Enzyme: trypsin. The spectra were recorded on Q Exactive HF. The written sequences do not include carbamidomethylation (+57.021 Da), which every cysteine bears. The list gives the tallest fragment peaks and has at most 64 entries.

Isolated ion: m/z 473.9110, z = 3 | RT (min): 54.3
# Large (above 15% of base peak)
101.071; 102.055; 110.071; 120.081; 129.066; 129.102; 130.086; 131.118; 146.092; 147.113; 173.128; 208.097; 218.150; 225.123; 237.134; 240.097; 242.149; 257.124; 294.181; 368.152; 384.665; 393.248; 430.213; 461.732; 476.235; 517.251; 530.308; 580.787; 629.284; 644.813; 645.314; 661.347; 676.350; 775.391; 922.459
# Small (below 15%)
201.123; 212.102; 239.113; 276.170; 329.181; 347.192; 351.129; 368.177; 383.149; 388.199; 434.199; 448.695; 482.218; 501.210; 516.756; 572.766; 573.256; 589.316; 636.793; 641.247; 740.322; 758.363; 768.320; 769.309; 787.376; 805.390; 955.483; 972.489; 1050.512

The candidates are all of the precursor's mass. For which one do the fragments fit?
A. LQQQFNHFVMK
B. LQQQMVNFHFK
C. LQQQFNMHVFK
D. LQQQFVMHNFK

Selected: C, LQQQFNMHVFK.

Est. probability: 99%
Fragment ions: {"120.08": "immonium F", "129.10": "y1-H2O", "147.11": "y1", "294.18": "y2", "242.15": "b2", "922.46": "y7", "130.09": "y1-NH3", "530.31": "y4", "225.12": "b2-NH3", "110.07": "immonium H", "775.39": "y6", "393.25": "y3", "101.07": "immonium Q", "661.35": "y5", "257.12": "internal QQ", "517.25": "y8-NH3(2+)", "645.31": "y10-NH3(2+)", "237.13": "internal HV", "461.73": "y7(2+)", "383.15": "internal NMH", "758.36": "y6-NH3", "1050.51": "y8", "276.17": "y2-H2O", "482.22": "internal NMHV", "368.18": "internal MHV", "388.20": "y6(2+)"}
Looks chimeric with: KKVDDDLGTIESLEEAK, charge 4, m/z 473.25; its peaks: y2 218.15, y3 347.19, y4 476.24, y5 589.32, y6 676.35, y7 805.39